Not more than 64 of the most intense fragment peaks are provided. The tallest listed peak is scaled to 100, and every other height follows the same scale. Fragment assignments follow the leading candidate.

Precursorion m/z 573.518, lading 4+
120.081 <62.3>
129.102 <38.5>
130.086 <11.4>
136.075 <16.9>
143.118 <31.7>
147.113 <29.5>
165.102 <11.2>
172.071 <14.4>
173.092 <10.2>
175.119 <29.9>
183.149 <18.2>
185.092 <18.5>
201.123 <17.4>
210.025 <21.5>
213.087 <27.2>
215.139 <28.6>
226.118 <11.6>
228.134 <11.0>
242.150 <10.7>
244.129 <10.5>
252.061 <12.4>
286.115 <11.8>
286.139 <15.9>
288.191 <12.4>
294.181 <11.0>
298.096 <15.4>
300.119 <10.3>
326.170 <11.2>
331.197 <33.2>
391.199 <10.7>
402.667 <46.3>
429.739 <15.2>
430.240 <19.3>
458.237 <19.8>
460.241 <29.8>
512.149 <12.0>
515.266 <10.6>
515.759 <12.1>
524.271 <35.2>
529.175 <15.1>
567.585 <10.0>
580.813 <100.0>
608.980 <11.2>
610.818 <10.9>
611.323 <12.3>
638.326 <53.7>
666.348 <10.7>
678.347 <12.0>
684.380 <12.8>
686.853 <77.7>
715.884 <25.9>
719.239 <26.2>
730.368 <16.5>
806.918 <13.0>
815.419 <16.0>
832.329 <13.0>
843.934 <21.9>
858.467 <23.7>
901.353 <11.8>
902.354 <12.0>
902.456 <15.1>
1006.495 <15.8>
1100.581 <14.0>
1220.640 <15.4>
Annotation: 120.081 is Imm-F | 175.119 is y1 | 185.092 is int SP | 201.123 is int LS | 213.087 is int PD | 228.134 is int GGL | 242.150 is int LQ | 298.096 is int C[+57.0215]H | 300.119 is int SPD | 326.170 is int PDL | 458.237 is y11+++ | 460.241 is y7++ | 515.266 is y8-H2O++ | 515.759 is y8-NH3++ | 524.271 is y8++ | 580.813 is y9++ | 638.326 is y10++ | 684.380 is y5-NH3 | 686.853 is y11++ | 719.239 is b6 | 730.368 is y12++ | 815.419 is y14++ | 832.329 is b7 | 843.934 is y15++ | 902.456 is y7-NH3
Peptide call: FC[+57.0215]C[+57.0215]HGGLSPDLQSMEQIRR
Confidence in the match: almost certain, 99%
Competing matches: none
Theoretical neutral mass: 2290.0405 Da | Share of listed intensity explained: 50% | Neutral mass: 2290.043 Da

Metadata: Sampled organism(s): Homo sapiens. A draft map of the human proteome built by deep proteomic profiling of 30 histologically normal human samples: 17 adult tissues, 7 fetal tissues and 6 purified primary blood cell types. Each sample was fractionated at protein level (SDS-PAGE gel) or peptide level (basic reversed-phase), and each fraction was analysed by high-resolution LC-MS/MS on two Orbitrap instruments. Conditions of this sample: clinical group: histologically normal; time: adult; material: monocytes; extract: basic reversed-phase peptide fractionation; method: basic reversed-phase fractionation, LTQ Orbitrap Elite; fraction: 15. Dissociation method: HCD.